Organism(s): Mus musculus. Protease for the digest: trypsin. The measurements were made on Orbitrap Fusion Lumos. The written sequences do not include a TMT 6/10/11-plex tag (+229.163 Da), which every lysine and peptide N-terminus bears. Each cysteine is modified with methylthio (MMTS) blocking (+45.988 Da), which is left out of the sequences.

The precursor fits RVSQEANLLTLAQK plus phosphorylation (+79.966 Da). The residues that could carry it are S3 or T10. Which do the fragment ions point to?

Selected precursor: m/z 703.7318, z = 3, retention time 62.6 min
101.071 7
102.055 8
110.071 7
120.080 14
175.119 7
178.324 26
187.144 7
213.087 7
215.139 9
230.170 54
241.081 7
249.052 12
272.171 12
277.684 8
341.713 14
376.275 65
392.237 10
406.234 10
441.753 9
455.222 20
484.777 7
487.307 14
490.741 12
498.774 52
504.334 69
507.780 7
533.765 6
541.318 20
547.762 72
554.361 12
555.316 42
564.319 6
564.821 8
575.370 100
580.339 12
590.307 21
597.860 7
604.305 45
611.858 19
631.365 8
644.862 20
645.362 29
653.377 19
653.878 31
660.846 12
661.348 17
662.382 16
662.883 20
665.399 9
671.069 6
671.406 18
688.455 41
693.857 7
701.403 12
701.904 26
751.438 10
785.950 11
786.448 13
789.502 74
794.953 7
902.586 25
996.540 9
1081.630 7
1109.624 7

On the basis of b7²⁺ at 547.762, b8²⁺ at 604.305 and y5 at 789.502, the site that fits is S3, not T10. The modification is placed on S3, which gives RVS[Phospho]QEANLLTLAQK.

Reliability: 0.99
What each peak is:
376.275,y1
504.334,y2
575.370,y3
688.455,y4
789.502,y5
902.586,y6
665.399,y10²⁺
455.222,b5²⁺
490.741,b6²⁺
547.762,b7²⁺
604.305,b8²⁺
660.846,b9²⁺
487.307,y2-NH3
554.361,b3-H3PO4
277.684,b3-H3PO4²⁺
341.713,b4-H3PO4²⁺
406.234,b5-H3PO4²⁺
441.753,b6-H3PO4²⁺
996.540,b7-H3PO4
498.774,b7-H3PO4²⁺
1109.624,b8-H3PO4
555.316,b8-H3PO4²⁺
611.858,b9-H3PO4²⁺
662.382,b10-H3PO4²⁺
671.069,parent-H3PO4³⁺
187.144,internal LT-CO
215.139,internal LT
101.071,Q immonium
102.055,E immonium
230.170,whole tag
661.348,b9²⁺ M+1
662.883,b10-H3PO4²⁺ M+1